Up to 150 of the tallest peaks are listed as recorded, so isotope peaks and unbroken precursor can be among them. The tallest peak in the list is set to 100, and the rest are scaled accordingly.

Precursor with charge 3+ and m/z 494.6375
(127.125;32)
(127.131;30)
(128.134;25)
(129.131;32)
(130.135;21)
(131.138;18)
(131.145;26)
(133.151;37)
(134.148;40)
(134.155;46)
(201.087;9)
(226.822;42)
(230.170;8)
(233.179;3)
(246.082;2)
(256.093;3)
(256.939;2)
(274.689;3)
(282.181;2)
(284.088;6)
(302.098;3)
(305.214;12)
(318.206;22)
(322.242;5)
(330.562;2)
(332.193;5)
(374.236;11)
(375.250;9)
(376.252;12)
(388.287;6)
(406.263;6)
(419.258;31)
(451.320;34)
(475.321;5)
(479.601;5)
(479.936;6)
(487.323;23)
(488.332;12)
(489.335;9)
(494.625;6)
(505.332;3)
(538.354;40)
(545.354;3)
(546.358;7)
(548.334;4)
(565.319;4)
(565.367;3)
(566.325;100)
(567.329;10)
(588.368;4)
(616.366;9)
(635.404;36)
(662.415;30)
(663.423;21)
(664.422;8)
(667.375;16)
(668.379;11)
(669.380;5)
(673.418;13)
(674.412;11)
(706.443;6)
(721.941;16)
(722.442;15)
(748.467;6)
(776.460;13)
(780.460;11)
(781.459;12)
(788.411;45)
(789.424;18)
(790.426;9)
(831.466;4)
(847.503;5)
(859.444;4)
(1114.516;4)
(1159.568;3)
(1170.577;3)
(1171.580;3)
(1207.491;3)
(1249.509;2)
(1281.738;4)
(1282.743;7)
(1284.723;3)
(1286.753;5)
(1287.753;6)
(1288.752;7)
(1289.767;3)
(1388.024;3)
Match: (tmtpro)-NFPIAPSK(tmtpro)
Probability: 99%
Modifications: a TMTpro tag on the N-terminus and a TMTpro tag on K8
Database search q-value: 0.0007
Protein: Putative glycosyltransferase (Bd1868, Q6MLY5)
Location: 149-156
Organism: Bdellovibrio bacteriovorus
Observed mass: 1480.891 Da
Order not shown by the fragments: P3-I4
What each peak is:
y(1) +K(tmtpro)	451.320
y(2) +S	538.354
y(3) +P	635.404
y(3)²⁺	318.206
y(4) +A	706.443
b(1) +(tmtpro)-N	419.258
b(2) +F	566.325
b(4) +PI	776.460
b(5) +A	847.503
a(4)	748.467
internal PIA	282.181
tag ion	305.214
reporter ion	127.125
reporter ion	127.131
reporter ion	128.134
reporter ion	129.131
reporter ion	130.135
reporter ion	131.138
reporter ion	131.145
reporter ion	133.151
reporter ion	134.148
reporter ion	134.155
b(2)+i	567.329

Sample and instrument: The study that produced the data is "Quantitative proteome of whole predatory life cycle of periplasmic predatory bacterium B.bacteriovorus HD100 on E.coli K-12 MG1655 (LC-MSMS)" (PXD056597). organism=Bdellovibrio bacteriovorus HD100. Conditions of this sample: strain: HD100 and K-12 MG1655; material: cell pellet; genotype: wild type; medium: Ca/HEPES buffer. Cleavage enzyme: trypsin. Recorded on Orbitrap Fusion Lumos.